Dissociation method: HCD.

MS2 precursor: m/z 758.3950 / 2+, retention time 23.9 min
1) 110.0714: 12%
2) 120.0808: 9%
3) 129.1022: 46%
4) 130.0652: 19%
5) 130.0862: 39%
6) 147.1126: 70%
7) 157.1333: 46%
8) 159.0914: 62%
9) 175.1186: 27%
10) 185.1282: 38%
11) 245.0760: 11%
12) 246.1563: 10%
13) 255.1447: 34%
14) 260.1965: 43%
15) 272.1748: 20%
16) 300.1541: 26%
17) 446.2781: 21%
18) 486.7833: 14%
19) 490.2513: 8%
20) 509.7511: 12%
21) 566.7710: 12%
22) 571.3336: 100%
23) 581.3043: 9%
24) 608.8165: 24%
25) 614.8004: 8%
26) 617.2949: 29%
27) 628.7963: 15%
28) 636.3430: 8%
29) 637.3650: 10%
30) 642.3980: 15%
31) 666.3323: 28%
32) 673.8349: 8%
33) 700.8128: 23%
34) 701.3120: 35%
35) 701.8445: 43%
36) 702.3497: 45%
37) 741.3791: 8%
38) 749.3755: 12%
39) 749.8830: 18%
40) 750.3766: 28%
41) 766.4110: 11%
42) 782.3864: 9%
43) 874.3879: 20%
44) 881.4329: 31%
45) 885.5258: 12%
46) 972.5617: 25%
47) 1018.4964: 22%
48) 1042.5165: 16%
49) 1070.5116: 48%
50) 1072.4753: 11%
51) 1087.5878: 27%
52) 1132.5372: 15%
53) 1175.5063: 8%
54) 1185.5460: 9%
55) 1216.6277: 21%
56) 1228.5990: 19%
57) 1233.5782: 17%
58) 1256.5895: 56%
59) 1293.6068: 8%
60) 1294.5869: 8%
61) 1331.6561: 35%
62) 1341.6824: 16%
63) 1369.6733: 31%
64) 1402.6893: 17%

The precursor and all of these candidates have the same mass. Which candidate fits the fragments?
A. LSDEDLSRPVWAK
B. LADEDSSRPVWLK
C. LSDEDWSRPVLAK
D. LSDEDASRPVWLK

B = LADEDSSRPVWLK. Counting the matched b and y ions gives 4 for A, 21 for B, 5 for C and 12 for D.

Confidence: 0.99
Identified fragments: 147.1126 is y1 +K, 260.1965 is y2 +L, 446.2781 is y3 +W, 642.3980 is y5 +PV, 885.5258 is y7 +SR, 972.5617 is y8 +S, 486.7833 is y8(2+), 1087.5878 is y9 +D, 1216.6277 is y10 +E, 608.8165 is y10(2+), 1331.6561 is y11 +D, 666.3323 is y11(2+), 1402.6893 is y12 +A, 701.8445 is y12(2+), 185.1282 is b2 +LA, 300.1541 is b3 +D, 874.3879 is b8, 1070.5116 is b10 +PV, 1256.5895 is b11 +W, 628.7963 is b11(2+), 1369.6733 is b12 +L, 129.1022 is y1-H2O, 130.0862 is y1-NH3, 157.1333 is a2, 1042.5165 is a10, 1228.5990 is a11, 1341.6824 is a12, 749.8830 is prec-NH3(2+), 245.0760 is int(DE), 159.0914 is Imm-W, 702.3497 is y12(2+)+i